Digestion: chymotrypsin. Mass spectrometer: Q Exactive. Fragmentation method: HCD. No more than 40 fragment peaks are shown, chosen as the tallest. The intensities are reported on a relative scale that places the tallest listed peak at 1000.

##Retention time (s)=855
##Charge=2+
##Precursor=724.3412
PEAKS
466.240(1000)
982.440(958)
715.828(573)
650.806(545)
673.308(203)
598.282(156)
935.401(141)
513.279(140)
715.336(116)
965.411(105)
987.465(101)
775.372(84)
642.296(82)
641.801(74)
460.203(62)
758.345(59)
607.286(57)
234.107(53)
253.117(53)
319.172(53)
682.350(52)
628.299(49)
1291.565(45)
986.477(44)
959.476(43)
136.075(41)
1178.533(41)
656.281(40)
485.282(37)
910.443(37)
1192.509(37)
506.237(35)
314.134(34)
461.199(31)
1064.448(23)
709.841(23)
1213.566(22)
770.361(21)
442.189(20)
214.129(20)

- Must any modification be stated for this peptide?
  Yes (carbamidomethylation on C5).

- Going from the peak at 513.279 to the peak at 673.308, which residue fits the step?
  Observed 160.029, residue mass 160.031, matched to cysteine (C) with carbamidomethylation.

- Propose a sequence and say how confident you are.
  RVQEC[+57.0215]PPDGRSF [99%]

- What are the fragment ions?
  y2 253.117, y4 466.240, y7 775.372, y8 935.401, y9 1064.448, y10 1192.509, y11 1291.565, b4 513.279, b5 673.308, b6 770.361, b8 982.440, b10 2+ 598.282, b11 2+ 641.801, y7-NH3 758.345, b5-NH3 656.281, b8-NH3 965.411, b10-NH3 1178.533, a4 485.282, parent-H2O 2+ 715.336, parent-NH3 2+ 715.828, int(GR) 214.129

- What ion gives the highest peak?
  m/z 466.240 = y4; the last 4 residues (GRSF), charge 1+.